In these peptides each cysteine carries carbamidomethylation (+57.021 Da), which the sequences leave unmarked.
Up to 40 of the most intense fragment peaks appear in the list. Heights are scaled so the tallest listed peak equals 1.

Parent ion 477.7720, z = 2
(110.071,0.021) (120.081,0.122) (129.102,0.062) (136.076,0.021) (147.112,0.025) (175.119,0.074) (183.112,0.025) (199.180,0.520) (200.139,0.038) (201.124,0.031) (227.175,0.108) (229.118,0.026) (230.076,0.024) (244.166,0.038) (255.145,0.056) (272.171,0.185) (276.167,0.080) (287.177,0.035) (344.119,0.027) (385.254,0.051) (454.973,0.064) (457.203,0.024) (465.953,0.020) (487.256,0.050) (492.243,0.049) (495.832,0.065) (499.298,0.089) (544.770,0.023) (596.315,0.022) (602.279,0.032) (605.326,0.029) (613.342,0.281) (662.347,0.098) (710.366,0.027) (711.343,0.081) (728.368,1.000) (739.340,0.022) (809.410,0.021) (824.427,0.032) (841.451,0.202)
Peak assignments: 175.119 y1 +R, 272.171 y2 +P, 385.254 y3 +L, 499.298 y4 +N, 613.342 y5 +N, 728.368 y6 +D, 841.451 y7 +L, 227.175 b2 +LL, 255.145 y2-NH3, 596.315 y5-NH3, 711.343 y6-NH3, 824.427 y7-NH3, 199.180 a2, 201.124 int. LD-CO, 229.118 int. LD, 230.076 int. DN, 344.119 int. DNN, 457.203 int. LDNN
Possible peptides:
* LLDNNLPR (0.99)
PTMs: none | Theoretical neutral mass: 953.5294 Da | Precursor error: +0.0 ppm | Cleavages seen: 7 of 7 | From protein: Ubiquitin-associated protein 1 (UBAP1, Q9NZ09) | Location: 195-202 | Species: Homo sapiens | Observed mass: 953.529 Da | Residues whose order the peaks leave open: none

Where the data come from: The sample originates from Homo sapiens. Fragmentation method: HCD.